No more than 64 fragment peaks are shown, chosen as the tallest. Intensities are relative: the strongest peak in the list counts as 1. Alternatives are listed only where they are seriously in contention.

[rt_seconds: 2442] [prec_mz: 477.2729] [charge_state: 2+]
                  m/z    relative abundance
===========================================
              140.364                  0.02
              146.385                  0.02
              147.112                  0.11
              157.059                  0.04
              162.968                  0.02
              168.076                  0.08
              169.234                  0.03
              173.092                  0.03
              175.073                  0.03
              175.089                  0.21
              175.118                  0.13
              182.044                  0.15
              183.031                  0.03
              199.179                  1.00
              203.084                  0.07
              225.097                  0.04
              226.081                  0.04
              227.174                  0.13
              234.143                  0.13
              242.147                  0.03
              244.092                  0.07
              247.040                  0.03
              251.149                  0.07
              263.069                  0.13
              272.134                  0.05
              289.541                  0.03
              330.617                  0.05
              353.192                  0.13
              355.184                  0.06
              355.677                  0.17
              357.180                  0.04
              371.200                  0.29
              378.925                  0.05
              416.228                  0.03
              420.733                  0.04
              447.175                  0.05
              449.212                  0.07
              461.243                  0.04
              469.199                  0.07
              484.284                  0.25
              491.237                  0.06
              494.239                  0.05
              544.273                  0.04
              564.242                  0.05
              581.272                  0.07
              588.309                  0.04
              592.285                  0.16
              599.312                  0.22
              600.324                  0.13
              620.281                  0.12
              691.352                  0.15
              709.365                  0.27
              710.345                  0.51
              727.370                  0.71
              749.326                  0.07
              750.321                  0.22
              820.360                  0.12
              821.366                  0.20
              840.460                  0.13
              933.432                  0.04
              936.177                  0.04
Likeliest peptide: LIQDIHSK (99%)
Modified residues: none
Share of listed intensity explained: 59%
Cleavages seen: 7 of 7
Protein: LPS biosynthesis protein WbpG (wbpG, Q6MME4)
Location: 215-222
Organism: Bdellovibrio bacteriovorus
Cleavage: one end was not made by the enzyme
Residues whose order the peaks leave open: none
Identified fragments: a2 = 199.179; y6 = 727.370; y6-NH3 = 710.345; y3 = 371.200; y6-H2O = 709.365; y4 = 484.284; y5 = 599.312; y6-NH3^2 = 355.677; y2 = 234.143; b2 = 227.174; y7 = 840.460; y3-H2O = 353.192; y1 = 147.112; internal QD = 244.092; internal IH = 251.149; y6-H2O^2 = 355.184; y7^2 = 420.733; internal HS = 225.097; internal IQ = 242.147

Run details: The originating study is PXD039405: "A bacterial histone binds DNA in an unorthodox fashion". The sample: organism: Bdellovibrio bacteriovorus; material: cells; extract: whole cell extract; method: Q Exactive, HCD, 120 min gradient. Enzymatic digestion was performed using trypsin. Fragmentation | HCD.